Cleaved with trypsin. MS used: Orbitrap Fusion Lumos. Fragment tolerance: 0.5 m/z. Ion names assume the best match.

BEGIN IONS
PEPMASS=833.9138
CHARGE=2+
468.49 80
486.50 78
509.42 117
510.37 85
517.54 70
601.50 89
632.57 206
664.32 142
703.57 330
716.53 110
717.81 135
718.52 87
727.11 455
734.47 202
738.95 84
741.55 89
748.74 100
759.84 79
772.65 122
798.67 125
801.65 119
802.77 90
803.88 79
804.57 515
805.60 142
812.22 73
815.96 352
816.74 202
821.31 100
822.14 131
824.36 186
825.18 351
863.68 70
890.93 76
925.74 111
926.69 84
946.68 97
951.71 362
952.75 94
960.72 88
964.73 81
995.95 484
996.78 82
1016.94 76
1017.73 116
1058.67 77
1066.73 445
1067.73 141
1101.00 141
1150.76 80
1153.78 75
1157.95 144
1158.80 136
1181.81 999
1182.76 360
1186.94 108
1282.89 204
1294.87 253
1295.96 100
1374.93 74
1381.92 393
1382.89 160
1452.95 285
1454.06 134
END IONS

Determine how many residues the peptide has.
Number of residues: 16.

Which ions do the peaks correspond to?
468.49 (b5-H2O), 486.50 (b5), 517.54 (y5), 601.50 (b6), 632.57 (y6), 703.57 (y7), 716.53 (b7), 727.11 (y14 2+), 804.57 (y8), 805.60 (y8 13C), 825.18 (parent-H2O 2+), 863.68 (b8), 946.68 (b9-H2O), 951.71 (y9), 952.75 (y9 13C), 964.73 (b9), 1017.73 (b10-H2O), 1066.73 (y10), 1067.73 (y10 13C), 1150.76 (b11), 1181.81 (y11), 1182.76 (y11 13C), 1294.87 (y12), 1295.96 (y12 13C), 1374.93 (b13-H2O), 1381.92 (y13), 1382.89 (y13 13C), 1452.95 (y14), 1454.06 (y14 13C)

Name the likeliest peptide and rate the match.
  TLASLDDFTADELGAK	99%

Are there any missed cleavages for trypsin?
It has none.

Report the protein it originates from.
glycine--tRNA ligase (SELMODRAFT_268427, D8SD08), residues 179 to 194 (not unique: other genes encoding it, 1).

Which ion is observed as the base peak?
mz=1181.81; ion=y11; description=the last 11 residues (DDFTADELGAK), charge 1+

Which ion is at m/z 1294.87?
The identity of the m/z 1294.87 peak is y12: the last 12 residues (LDDFTADELGAK), charge 1+.